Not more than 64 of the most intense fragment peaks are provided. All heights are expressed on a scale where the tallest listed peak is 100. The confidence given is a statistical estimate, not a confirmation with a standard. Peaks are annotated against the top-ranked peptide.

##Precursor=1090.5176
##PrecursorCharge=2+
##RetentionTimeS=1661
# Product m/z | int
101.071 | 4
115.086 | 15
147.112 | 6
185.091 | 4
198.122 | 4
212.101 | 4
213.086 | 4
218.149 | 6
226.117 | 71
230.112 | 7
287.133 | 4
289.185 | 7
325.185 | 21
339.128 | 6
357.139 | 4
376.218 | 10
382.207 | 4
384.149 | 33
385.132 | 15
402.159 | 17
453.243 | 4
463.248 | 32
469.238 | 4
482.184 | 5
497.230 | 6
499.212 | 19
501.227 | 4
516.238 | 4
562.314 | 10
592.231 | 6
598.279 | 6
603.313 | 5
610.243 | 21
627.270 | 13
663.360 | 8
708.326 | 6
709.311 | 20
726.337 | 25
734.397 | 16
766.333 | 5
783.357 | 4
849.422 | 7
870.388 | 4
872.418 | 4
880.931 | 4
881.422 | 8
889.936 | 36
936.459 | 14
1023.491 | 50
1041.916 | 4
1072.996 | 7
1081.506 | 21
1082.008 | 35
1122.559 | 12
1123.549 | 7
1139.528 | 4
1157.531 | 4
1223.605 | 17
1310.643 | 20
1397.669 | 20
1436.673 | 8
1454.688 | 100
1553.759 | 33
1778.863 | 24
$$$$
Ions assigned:
* 101.071 = a1
* 147.112 = y1
* 198.122 = internal PQ-28
* 212.101 = b2-18
* 213.086 = b2-17
* 218.149 = y2
* 226.117 = internal PQ
* 230.112 = b2
* 287.133 = b3
* 289.185 = y3
* 325.185 = internal PQV
* 376.218 = y4
* 382.207 = internal PQVG
* 384.149 = b4-18
* 385.132 = b4-17
* 402.159 = b4
* 463.248 = y5
* 469.238 = internal PQVGS
* 482.184 = b5-17
* 499.212 = b5
* 562.314 = y6
* 610.243 = b6-17
* 627.270 = b6
* 663.360 = y7
* 708.326 = b7-18
* 709.311 = b7-17
* 726.337 = b7
* 734.397 = y8
* 766.333 = b8-17
* 783.357 = b8
* 849.422 = y9
* 870.388 = b9
* 880.931 = y19-18^2
* 881.422 = y19-17^2
* 889.936 = y19^2
* 936.459 = y10
* 1023.491 = y11
* 1081.506 = precursor-18^2
* 1082.008 = precursor-17^2
* 1122.559 = y12
* 1139.528 = b12-18
* 1157.531 = b12
* 1223.605 = y13
* 1310.643 = y14
* 1397.669 = y15
* 1436.673 = y16-18
* 1454.688 = y16
* 1553.759 = y17
* 1778.863 = y19
Candidates:
- QTGDPQVGSSTVSSDATVSSAAK, probability 99%
Chemical formula: C87H146N26O39
Error: -1.6 ppm
Matched intensity: 91%
Backbone bonds with an ion: 21 of 22
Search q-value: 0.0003
Protein match: Serrate RNA effector molecule homolog isoform X1 (LOC116292141, A0A6P8HFQ9)
Observed mass: 2179.021 Da
Order not shown by the fragments: Q1-T2

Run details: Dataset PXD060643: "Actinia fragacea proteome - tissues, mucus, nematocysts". The sample was sourced from Actinia fragacea. The sample: extract: SDT buffer protein extract, trypsin digest. The peptides come from proteins digested with trypsin. The mass spectrometer used for acquisition was Q Exactive HF.